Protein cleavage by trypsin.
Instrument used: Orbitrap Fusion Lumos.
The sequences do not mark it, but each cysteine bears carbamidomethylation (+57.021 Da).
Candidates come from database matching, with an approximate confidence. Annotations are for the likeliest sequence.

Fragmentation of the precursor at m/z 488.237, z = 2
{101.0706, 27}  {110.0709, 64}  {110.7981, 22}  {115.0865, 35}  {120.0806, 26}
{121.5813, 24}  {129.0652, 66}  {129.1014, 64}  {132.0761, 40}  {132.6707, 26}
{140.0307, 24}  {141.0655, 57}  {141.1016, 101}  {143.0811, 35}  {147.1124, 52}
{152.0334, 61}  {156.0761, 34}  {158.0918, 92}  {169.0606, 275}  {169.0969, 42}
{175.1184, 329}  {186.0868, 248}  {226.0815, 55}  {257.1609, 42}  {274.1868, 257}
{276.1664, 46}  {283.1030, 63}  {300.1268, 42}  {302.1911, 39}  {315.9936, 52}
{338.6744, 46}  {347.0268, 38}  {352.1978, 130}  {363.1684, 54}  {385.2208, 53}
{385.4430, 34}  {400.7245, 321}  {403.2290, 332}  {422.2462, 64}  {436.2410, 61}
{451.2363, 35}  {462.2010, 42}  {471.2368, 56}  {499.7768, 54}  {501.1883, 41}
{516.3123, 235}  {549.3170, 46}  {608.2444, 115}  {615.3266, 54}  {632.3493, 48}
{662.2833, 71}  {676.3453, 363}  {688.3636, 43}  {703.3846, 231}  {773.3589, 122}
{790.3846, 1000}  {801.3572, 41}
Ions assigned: 175.1184 [y1 +R], 274.1868 [y2 +V], 403.2290 [y3 +E], 516.3123 [y4 +L], 676.3453 [y5 +C], 338.6744 [y5^2], 790.3846 [y6 +N], 186.0868 [b2 +GQ], 300.1268 [b3 +N], 801.3572 [b7], 257.1609 [y2-NH3], 385.2208 [y3-H2O], 773.3589 [y6-NH3], 169.0606 [b2-NH3], 283.1030 [b3-NH3], 158.0918 [a2], 101.0706 [imm(Q)]
Suggested sequence: GQNCLEVR
Conf.: 0.99
Calculated mass: 974.4604 Da | Bonds covered: 6 of 7 | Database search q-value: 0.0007